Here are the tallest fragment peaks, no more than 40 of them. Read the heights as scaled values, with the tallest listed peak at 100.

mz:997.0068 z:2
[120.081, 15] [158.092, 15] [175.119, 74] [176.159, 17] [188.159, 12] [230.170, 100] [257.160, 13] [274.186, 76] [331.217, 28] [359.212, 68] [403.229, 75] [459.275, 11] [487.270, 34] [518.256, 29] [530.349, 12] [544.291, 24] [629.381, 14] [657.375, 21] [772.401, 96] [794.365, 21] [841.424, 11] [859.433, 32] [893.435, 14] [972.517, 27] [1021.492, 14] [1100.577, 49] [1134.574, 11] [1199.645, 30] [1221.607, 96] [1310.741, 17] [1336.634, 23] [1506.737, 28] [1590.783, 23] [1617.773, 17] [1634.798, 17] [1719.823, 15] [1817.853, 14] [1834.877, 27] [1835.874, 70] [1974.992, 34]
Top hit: (tmt)-EQGLDSLQVFEDEVR (confident)
Mods: a TMT 6/10/11-plex tag on the N-terminus
Calculated monoisotopic mass: 1992.0003 Da
Precursor error: -0.6 ppm
Intensity explained: 85%
Bonds covered: 13 of 14
Organism: Nematostella vectensis
Measured neutral mass: 1991.999 Da
Annotated peaks:
[120.081, 15](imm. F) [158.092, 15](y1-NH3) [175.119, 74](y1) [176.159, 17](n/a) [188.159, 12](n/a) [230.170, 100](cleaved tag) [257.160, 13](y2-NH3) [274.186, 76](y2) [331.217, 28](a1) [359.212, 68](b1) [403.229, 75](y3) [459.275, 11](a2) [487.270, 34](b2) [518.256, 29](y4) [530.349, 12](n/a) [544.291, 24](b3) [629.381, 14](a4) [657.375, 21](b4) [772.401, 96](b5) [794.365, 21](y6) [841.424, 11](b6-H2O) [859.433, 32](b6) [893.435, 14](y7) [972.517, 27](b7) [1021.492, 14](y8) [1100.577, 49](b8) [1134.574, 11](y9) [1199.645, 30](b9) [1221.607, 96](y10) [1310.741, 17](n/a) [1336.634, 23](y11) [1506.737, 28](y13) [1590.783, 23](b12) [1617.773, 17](y14-NH3) [1634.798, 17](y14) [1719.823, 15](b13) [1817.853, 14](n/a) [1834.877, 27](n/a) [1835.874, 70](n/a) [1974.992, 34](n/a)

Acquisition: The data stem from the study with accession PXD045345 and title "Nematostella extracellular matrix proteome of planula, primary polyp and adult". The sample was prepared from Nematostella vectensis. The proteins were cleaved with trypsin. MS/MS acquired on Q Exactive.